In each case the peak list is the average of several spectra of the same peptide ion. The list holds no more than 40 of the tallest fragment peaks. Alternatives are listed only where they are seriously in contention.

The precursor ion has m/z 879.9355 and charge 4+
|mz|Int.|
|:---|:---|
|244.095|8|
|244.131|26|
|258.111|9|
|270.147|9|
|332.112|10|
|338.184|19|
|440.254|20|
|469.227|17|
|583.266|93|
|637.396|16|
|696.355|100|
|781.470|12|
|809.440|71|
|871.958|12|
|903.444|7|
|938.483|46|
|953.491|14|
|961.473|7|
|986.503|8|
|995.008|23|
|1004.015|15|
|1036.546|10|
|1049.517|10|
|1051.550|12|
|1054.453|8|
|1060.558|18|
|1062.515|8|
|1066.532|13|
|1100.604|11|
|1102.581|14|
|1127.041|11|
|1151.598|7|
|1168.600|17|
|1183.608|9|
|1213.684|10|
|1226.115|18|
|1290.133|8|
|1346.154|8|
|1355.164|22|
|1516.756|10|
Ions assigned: y2 +YR at 338.184 | y3 +M at 469.227 | y4 +N at 583.266 | y5 +I at 696.355 | y6 +L at 809.440 | y7 +E at 938.483 | y8 +Q at 1066.532 | b15²⁺ at 871.958 | b16²⁺ +Y at 953.491 | b17²⁺ +T at 1004.015 | b18²⁺ +L at 1060.558 | b20²⁺ +TD at 1168.600 | b21²⁺ +D at 1226.115 | b22²⁺ +Q at 1290.133 | b23³⁺ +E at 903.444 | y8-NH3 at 1049.517 | b3-H2O at 270.147 | b17-H2O²⁺ at 995.008 | b18-H2O²⁺ at 1051.550 | b23-NH3²⁺ at 1346.154 | DQ internal at 244.095 | QE internal at 258.111 | TDD internal at 332.112
Best hit: ISSLESLEKLYDHLNYTLTDDQELINMYR
ID confidence: 90%
Mods: none; Calculated mass: 3515.7130 Da; Cleavages seen: 12 of 28; From protein: OriC-binding nucleoid-associated protein (cnu, P64467); Order not shown by the fragments: I1-N15, T19-D20, Y28-R29

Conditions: This one is from Escherichia coli. Fragmentation = HCD.